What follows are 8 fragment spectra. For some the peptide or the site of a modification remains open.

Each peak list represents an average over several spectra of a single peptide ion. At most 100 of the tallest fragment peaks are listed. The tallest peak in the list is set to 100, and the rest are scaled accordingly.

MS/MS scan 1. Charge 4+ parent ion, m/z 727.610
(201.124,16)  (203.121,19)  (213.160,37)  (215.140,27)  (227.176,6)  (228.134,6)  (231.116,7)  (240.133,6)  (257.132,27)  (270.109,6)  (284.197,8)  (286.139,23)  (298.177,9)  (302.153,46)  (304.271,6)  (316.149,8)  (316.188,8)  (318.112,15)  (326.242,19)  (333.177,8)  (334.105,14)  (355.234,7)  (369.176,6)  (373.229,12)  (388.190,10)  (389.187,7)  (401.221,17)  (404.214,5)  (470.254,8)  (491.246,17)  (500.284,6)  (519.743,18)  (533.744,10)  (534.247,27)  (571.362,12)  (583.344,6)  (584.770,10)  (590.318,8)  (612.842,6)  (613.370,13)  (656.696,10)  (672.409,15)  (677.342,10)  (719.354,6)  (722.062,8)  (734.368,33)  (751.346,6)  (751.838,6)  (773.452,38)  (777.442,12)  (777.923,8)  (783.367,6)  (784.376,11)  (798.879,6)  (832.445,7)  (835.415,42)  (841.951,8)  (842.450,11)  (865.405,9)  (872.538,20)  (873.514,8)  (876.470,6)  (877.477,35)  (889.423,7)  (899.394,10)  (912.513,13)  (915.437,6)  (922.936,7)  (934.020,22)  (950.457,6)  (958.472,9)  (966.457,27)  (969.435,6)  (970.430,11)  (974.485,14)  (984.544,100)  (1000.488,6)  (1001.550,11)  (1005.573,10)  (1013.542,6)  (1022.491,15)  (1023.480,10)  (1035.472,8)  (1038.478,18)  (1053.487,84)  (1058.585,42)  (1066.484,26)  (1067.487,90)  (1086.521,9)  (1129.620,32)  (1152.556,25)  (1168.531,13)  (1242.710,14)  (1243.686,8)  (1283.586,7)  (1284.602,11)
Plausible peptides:
1. RGETVGQELAGN(deam)PKVAM(ox)VSMTGSVSAGEK, 0.90
PTMs: deamidation on N12 and oxidation on M17
Formula: C119H203N35O45S2
Monoisotopic mass: 2906.4114 Da
Bonds covered: 10 of 28
Identified fragments:
  316.149 y3-NH3
  333.177 y3
  404.214 y4
  491.246 y5
  590.318 y6
  677.342 y7
  734.368 y8
  835.415 y9
  966.457 y10
  1035.472 y11-H2O
  1053.487 y11
  1152.556 y12

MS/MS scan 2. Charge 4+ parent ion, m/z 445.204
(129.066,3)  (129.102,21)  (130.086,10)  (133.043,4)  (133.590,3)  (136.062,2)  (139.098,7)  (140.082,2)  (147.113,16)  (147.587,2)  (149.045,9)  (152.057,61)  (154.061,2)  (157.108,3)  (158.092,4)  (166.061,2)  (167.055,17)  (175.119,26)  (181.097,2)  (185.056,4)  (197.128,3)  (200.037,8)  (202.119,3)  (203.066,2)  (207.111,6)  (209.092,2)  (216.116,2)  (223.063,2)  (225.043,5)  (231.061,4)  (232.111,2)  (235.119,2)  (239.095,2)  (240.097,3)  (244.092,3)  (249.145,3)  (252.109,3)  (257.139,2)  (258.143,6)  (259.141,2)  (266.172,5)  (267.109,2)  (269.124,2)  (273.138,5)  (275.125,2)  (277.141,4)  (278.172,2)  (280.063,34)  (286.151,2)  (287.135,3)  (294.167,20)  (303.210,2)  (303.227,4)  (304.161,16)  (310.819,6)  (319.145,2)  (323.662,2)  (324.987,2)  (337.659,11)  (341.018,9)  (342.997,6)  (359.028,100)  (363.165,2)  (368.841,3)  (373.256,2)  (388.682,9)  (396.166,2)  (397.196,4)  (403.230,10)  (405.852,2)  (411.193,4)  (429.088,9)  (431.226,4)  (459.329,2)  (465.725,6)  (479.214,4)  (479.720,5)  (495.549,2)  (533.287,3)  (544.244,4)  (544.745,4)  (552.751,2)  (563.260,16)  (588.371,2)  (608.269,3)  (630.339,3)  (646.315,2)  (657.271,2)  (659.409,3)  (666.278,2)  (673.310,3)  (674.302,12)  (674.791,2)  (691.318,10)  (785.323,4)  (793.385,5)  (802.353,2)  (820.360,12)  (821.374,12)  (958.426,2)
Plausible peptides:
1. RHHNEFHEQC(cam)VER, 0.99
PTMs: carbamidomethylation on C10
Formula: C73H108N28O23S
Monoisotopic mass: 1776.7863 Da
Bonds covered: 11 of 12
Identified fragments:
  133.043 imm(C(cam))
  147.587 b2++
  157.108 y1-H2O
  158.092 y1-NH3
  175.119 y1
  202.119 y3++
  207.111 b3-H2O++
  216.116 b3++
  266.172 a2
  273.138 b4++
  277.141 b2-NH3
  286.151 y2-H2O
  287.135 y2-NH3
  294.167 b2
  304.161 y2
  337.659 b5++
  363.165 b8+++
  403.230 y3
  405.852 b9+++
  411.193 b6++
  431.226 b3
  479.214 y7++
  479.720 b7++
  495.549 y11+++
  544.244 b8++
  544.745 b8++ isotope
  552.751 y8++
  563.260 y4
  608.269 b9++
  673.310 y5-H2O
  691.318 y5
  793.385 a6
  820.360 y6
  821.374 b6

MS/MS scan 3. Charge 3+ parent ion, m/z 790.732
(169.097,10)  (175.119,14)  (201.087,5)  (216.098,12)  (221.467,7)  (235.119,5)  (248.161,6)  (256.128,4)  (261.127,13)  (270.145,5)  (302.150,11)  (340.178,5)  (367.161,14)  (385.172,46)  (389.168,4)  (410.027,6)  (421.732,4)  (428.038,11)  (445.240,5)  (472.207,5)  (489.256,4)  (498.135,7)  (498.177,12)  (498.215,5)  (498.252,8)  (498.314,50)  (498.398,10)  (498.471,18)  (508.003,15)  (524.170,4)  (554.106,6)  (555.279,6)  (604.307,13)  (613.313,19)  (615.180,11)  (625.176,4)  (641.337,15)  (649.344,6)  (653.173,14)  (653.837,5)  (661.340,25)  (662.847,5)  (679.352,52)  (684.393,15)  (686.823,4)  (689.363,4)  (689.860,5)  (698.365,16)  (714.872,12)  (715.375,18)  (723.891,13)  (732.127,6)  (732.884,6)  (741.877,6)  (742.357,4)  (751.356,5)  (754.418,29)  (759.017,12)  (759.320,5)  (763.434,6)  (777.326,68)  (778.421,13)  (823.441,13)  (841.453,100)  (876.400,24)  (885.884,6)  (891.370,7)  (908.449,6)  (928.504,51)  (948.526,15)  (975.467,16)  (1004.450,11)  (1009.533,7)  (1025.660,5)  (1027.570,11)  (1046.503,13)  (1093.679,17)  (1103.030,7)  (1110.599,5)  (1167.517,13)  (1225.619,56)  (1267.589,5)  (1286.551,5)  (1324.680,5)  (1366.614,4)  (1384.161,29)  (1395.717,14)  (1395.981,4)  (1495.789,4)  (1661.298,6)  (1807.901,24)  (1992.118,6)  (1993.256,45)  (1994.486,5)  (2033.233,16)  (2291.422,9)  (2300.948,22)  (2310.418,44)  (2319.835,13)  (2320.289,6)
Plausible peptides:
1. RLENQLSPATDVAVVPHS(ph)SAAK, 0.60
2. RLENQLSPATDVAVVPHSS(ph)AAK, 0.35
Identified fragments, assuming the first:
  256.128 internal SPA
  270.145 internal PAT
  340.178 y7-H3PO4++
  385.172 internal PATD
  389.168 y7++
  445.240 y5-H3PO4
  555.279 internal PATDVA
  604.307 b11-H2O++
  613.313 b11++
  641.337 b5
  653.837 b12-H2O++
  662.847 b12++
  679.352 y7-H3PO4
  689.363 b13-H2O++
  689.860 b13-H2O++ isotope
  698.365 b13++
  754.418 b6
  759.320 y7-H2O
  777.326 y7
  778.421 y8-H3PO4
  823.441 b7-H2O
  841.453 b7
  876.400 y8
  948.526 y10-H3PO4
  975.467 y9
  1046.503 y10
  1110.599 b10
  1225.619 b11
  1324.680 b12
  1395.717 b13

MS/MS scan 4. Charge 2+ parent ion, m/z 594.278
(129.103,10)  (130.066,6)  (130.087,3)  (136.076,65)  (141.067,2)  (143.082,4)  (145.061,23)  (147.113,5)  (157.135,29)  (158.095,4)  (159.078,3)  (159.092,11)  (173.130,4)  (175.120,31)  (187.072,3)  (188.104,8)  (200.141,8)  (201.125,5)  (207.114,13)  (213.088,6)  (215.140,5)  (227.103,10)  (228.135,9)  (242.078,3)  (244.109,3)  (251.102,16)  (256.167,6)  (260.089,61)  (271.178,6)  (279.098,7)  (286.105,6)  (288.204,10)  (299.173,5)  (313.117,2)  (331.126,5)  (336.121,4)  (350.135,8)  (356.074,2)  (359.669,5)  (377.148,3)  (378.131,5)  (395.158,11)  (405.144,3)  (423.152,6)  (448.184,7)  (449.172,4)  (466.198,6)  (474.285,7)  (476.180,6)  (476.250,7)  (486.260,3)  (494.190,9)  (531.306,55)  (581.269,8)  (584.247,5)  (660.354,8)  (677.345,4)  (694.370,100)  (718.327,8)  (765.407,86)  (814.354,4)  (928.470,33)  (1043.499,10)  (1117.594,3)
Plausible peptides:
1. SGDYAYGWLR, 0.99
PTMs: none
Formula: C55H74N14O16
Monoisotopic mass: 1186.5407 Da
Bonds covered: 8 of 9
Identified fragments:
  136.076 imm(Y)
  145.061 b2
  158.095 y1-NH3
  159.092 imm(W)
  175.120 y1
  242.078 b3-H2O
  244.109 internal GW
  251.102 internal DY-CO
  260.089 b3
  271.178 y2-NH3
  279.098 internal DY
  288.204 y2
  336.121 internal GDY
  350.135 internal DYA
  395.158 a4
  405.144 b4-H2O
  423.152 b4
  466.198 a5
  474.285 y3
  476.180 b5-H2O
  494.190 b5
  531.306 y4
  677.345 y5-NH3
  694.370 y5
  765.407 y6
  928.470 y7
  1043.499 y8

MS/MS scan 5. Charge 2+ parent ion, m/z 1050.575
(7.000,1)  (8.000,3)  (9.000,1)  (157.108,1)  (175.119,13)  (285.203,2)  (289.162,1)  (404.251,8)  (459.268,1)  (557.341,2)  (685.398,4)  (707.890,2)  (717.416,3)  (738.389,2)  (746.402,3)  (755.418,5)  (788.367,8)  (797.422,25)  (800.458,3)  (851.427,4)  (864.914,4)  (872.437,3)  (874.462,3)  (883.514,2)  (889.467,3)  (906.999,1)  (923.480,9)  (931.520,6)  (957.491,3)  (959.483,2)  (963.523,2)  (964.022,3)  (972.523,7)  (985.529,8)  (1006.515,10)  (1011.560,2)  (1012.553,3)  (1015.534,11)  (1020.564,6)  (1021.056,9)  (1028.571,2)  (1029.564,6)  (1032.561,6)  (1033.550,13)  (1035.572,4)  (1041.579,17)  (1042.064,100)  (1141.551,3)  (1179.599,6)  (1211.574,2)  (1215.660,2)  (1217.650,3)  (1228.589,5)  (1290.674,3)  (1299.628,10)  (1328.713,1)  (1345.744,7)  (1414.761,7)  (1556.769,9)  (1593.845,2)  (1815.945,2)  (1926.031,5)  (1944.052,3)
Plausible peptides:
1. RKGSSLQQGFQKPAQAVNR, 0.98
PTMs: none
Formula: C89H150N32O27
Monoisotopic mass: 2099.1348 Da
Bonds covered: 9 of 18
Identified fragments:
  157.108 y1-H2O
  175.119 y1
  285.203 b2
  289.162 y2
  459.268 y4
  738.389 y7-NH3
  755.418 y7
  883.514 y8
  963.523 b18++
  964.022 y18-NH3++
  972.523 y18++
  1011.560 y9
  1041.579 p-H2O++
  1042.064 p-NH3++
  1215.660 y11
  1217.650 b11
  1328.713 b12-NH3
  1345.744 b12
  1815.945 y17
  1926.031 b18
  1944.052 y18

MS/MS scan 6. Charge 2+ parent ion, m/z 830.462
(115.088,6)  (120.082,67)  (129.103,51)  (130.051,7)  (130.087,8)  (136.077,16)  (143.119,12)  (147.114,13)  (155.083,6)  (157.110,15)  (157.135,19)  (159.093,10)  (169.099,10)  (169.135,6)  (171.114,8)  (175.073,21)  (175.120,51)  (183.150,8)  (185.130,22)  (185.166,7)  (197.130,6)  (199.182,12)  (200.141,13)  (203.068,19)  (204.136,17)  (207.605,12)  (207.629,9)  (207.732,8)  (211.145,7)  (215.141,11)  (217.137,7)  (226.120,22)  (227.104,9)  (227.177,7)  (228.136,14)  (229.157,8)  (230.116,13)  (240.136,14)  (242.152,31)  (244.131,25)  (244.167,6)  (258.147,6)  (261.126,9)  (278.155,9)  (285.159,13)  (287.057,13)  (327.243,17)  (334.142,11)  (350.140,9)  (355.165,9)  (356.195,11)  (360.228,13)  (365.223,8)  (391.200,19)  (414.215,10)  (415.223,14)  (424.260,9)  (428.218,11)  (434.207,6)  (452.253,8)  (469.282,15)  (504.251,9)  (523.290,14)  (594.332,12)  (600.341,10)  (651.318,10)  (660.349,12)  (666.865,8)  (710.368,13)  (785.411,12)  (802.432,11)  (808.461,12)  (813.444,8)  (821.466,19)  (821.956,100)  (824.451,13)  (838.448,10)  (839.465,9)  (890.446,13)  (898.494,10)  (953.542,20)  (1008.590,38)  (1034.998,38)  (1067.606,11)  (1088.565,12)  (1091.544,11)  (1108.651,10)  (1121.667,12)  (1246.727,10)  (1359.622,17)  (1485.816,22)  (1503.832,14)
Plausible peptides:
1. RQELLAQLGVTFER, 0.90
PTMs: none
Formula: C73H122N22O22
Monoisotopic mass: 1658.9104 Da
Bonds covered: 5 of 13
Identified fragments:
  120.082 imm(F)
  157.110 y1-H2O
  175.120 y1
  240.136 internal GVT-H2O
  258.147 internal GVT
  414.215 b3
  434.207 y3-NH3
  821.466 y7
  821.956 p-NH3++
  839.465 b7
  1108.651 b10
  1246.727 y11
  1485.816 b13
  1503.832 y13

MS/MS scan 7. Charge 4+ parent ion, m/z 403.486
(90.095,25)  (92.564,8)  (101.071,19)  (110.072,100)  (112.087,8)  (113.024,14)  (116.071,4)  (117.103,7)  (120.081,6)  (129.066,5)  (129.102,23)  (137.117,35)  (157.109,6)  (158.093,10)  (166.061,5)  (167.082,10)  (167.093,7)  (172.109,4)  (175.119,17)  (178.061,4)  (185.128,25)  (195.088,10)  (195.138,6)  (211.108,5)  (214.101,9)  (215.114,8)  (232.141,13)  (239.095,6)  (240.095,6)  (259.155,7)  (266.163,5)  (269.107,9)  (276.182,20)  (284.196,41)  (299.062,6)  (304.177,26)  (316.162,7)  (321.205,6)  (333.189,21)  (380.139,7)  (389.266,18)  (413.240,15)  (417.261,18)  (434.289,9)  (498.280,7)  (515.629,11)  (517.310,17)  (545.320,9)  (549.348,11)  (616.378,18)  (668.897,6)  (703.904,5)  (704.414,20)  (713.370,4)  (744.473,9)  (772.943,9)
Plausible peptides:
1. RFIQQGHKVIATGR, 0.99
PTMs: none
Formula: C71H119N25O18
Monoisotopic mass: 1609.9165 Da
Bonds covered: 9 of 13
Identified fragments:
  101.071 imm(Q)
  110.072 imm(H)
  112.087 imm(R-NH3)
  120.081 imm(F)
  157.109 y1-H2O
  158.093 y1-NH3
  167.093 internal GH-CO
  175.119 y1
  185.128 internal IA
  195.088 internal GH
  215.114 y2-NH3
  232.141 y2
  259.155 y5++
  266.163 internal HK
  276.182 a2
  284.196 internal VIA
  304.177 b2
  316.162 y3-NH3
  333.189 y3
  389.266 a3
  417.261 b3
  498.280 b8++
  517.310 y5
  545.320 b4
  616.378 y6
  713.370 b6-NH3
  744.473 y7

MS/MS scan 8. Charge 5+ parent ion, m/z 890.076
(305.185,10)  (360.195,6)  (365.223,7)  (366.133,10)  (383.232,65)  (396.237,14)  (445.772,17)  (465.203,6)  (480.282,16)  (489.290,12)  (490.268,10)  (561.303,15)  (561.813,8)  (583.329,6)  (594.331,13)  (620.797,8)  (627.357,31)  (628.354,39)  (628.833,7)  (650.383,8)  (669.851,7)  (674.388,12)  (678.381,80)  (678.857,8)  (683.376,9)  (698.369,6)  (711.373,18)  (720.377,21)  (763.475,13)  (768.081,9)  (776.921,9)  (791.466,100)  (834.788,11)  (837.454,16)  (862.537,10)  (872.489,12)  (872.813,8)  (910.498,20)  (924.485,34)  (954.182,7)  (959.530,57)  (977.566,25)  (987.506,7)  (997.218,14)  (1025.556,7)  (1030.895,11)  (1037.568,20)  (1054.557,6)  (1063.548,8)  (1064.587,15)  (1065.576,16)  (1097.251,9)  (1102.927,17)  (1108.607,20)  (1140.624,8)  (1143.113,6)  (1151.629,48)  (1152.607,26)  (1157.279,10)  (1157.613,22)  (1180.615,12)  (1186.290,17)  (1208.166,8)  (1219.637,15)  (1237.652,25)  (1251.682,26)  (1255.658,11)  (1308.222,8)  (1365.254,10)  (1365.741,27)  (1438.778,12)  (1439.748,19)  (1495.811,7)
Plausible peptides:
1. RPMPPVIVSYDTTLFNLSLPNNRNDLLKEALSYLANATGK, 0.99
PTMs: none
Formula: C199H321N53O60S
Monoisotopic mass: 4445.3417 Da
Bonds covered: 24 of 39
Identified fragments:
  305.185 y3
  366.133 internal SYD
  396.237 b7++
  445.772 b8++
  465.203 internal VSYD
  480.282 b9-H2O++
  489.290 b9++
  490.268 y5
  561.303 y6
  561.813 b10-H2O++
  650.383 a6
  669.851 b12-H2O++
  674.388 y7
  678.381 b6
  678.857 b12++
  683.376 y13++
  720.377 b13-H2O++
  763.475 a7
  768.081 y21+++
  776.921 b14-H2O++
  791.466 b7
  834.788 y23+++
  837.454 y8
  872.489 y24+++
  872.813 y24+++ isotope
  910.498 y25+++
  924.485 y9
  959.530 y26+++
  977.566 b9
  997.218 y27+++
  1030.895 y28+++
  1037.568 y10
  1064.587 y29+++
  1102.927 y30+++
  1108.607 y11
  1140.624 b10
  1143.113 y21-NH3++
  1151.629 y21++
  1157.279 y31+++
  1157.613 y31+++ isotope
  1186.290 y32+++
  1208.166 y22++
  1219.637 y12-H2O
  1237.652 y12
  1251.682 y23++
  1255.658 b11
  1308.222 y24++
  1365.254 y25++
  1365.741 y13
  1438.778 y26++
  1439.748 b13-H2O

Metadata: The sample was sourced from Escherichia coli. Fragmentation was carried out by HCD.